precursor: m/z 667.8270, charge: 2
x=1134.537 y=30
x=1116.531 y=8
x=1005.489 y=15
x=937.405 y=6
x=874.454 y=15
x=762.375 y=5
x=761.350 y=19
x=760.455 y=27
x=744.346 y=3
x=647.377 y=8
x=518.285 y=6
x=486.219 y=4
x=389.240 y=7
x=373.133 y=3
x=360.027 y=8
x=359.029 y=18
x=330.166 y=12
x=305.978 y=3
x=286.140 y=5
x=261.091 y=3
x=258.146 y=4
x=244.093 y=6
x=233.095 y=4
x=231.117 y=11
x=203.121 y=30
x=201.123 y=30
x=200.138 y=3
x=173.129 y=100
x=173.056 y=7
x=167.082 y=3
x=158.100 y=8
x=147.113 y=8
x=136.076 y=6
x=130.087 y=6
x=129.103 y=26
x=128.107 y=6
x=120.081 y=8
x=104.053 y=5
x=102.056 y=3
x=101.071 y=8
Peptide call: TVEMINEELEK
Chance of being right: 99%
PTMs: none
Molecular formula: C56H95N13O22S
Precursor mass error: -3.1 ppm
Share of listed intensity explained: 61%
Cleavages seen: 6 of 10
Species: Clostridioides difficile
Residues whose order the peaks leave open: T1-V2, I5-E7, L9-E10
Marked peaks:
173.129	a2
201.123	b2
1134.537	y9
129.103	y1-H2O
874.454	y7
1005.489	y8
330.166	b3
1116.531	y9-H2O
147.113	y1
389.240	y3
244.093	internal-NE
518.285	y4
130.087	y1-NH3
104.053	imm. M
233.095	internal-EM-CO
486.219	internal-INEE
258.146	y2-H2O
373.133	internal-NEE
102.056	imm. E
261.091	internal-EM
744.346	y6-NH3

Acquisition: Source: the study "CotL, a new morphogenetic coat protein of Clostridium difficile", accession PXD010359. Taxon: Clostridioides difficile 630. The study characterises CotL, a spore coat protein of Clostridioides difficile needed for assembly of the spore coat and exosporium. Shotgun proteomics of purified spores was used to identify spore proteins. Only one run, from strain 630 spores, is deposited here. Sample details: strain: 630; material: spores; extract: total spore proteins, urea 8 M. For digestion, trypsin was used. MS/MS on Q Exactive HF, fragmentation by HCD.